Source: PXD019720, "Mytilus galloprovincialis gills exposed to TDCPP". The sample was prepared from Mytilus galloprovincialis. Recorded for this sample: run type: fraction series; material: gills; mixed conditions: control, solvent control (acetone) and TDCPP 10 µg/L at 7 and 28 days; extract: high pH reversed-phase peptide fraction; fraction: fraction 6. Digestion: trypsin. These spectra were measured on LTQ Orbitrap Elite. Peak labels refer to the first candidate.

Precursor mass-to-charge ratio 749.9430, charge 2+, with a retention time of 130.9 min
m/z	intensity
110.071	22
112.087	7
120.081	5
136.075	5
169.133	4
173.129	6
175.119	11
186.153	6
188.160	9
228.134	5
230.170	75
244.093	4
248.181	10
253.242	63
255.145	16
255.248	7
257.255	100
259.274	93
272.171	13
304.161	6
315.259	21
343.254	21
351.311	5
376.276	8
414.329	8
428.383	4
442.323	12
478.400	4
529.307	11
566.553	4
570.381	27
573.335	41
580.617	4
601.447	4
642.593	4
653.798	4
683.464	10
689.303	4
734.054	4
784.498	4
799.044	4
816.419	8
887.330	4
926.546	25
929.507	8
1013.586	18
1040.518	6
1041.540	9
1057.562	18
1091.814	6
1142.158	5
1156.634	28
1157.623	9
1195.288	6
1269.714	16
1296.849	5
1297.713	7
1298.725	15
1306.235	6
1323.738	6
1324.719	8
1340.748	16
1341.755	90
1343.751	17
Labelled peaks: [(175.119, "y1 +R"), (272.171, "y2 +P"), (573.335, "y5 +SIT"), (816.419, "y7 +QD"), (929.507, "y8 +L"), (1057.562, "y9 +Q"), (1156.634, "y10 +V"), (343.254, "b1 +[TMT6plex]-L"), (442.323, "b2 +V"), (570.381, "b3 +Q"), (683.464, "b4 +L"), (926.546, "b6 +QD"), (1013.586, "b7 +S"), (255.145, "y2-17"), (315.259, "a1"), (414.329, "a2"), (112.087, "immonium R-17"), (230.170, "cleaved tag")]
Proposed peptides:
* [TMT6plex]-LVQLQDSITPR | secure
Modified residues: a TMT 6/10/11-plex tag on the N-terminus | Precursor mass error: -0.2 ppm | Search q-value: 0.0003 | Protein match: Neurabin (MGAL_10B001781, A0A8B6DH68) | Position in protein: 1000-1010 | Precursor neutral mass: 1497.871 Da | Order taken from the database: Q5-D6, I8-T9